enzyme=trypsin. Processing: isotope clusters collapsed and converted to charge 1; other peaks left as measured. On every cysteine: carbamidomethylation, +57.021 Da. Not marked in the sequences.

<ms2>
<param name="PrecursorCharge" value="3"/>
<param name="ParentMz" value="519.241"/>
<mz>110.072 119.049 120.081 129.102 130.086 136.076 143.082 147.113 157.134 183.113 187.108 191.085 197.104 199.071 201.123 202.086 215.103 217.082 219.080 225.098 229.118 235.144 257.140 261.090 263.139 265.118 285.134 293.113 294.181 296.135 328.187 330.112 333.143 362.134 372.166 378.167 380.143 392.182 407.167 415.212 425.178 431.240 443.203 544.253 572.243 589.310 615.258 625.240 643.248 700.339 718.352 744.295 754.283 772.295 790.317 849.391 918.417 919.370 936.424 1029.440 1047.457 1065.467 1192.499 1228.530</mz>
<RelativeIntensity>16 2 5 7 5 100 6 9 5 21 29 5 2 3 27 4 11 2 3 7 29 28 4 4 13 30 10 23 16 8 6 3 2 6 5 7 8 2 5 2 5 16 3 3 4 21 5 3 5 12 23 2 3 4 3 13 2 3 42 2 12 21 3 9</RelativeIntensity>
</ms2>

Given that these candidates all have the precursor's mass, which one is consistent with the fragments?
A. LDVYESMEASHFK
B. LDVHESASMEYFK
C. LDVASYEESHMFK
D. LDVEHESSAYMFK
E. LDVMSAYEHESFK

LDVYESMEASHFK (A).

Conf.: 99%
Ions assigned: 110.072: H immonium | 120.081: F immonium | 129.102: y(1)-H2O | 130.086: y(1)-NH3 | 136.076: Y immonium | 147.113: y(1) | 187.108: internal DV-CO | 191.085: internal SM-CO | 197.104: internal SH-CO | 199.071: internal ES-H2O | 201.123: a(2) | 215.103: internal DV | 217.082: internal ES | 219.080: internal SM | 225.098: internal SH | 229.118: b(2) | 235.144: internal VY-CO | 257.140: internal HF-CO | 261.090: internal ME | 263.139: internal VY | 265.118: internal YE-CO | 285.134: internal HF | 293.113: internal YE | 294.181: y(2) | 296.135: internal ASH | 328.187: b(3) | 362.134: internal YES-H2O | 372.166: internal SHF | 378.167: internal DVY | 380.143: internal YES | 392.182: internal VYE | 425.178: internal EASH | 431.240: y(3) | 443.203: y(11)³⁺ | 589.310: y(5) | 700.339: y(6)-H2O | 718.352: y(6) | 849.391: y(7) | 918.417: y(8)-H2O | 936.424: y(8) | 1047.457: y(9)-H2O | 1065.467: y(9) | 1228.530: y(10)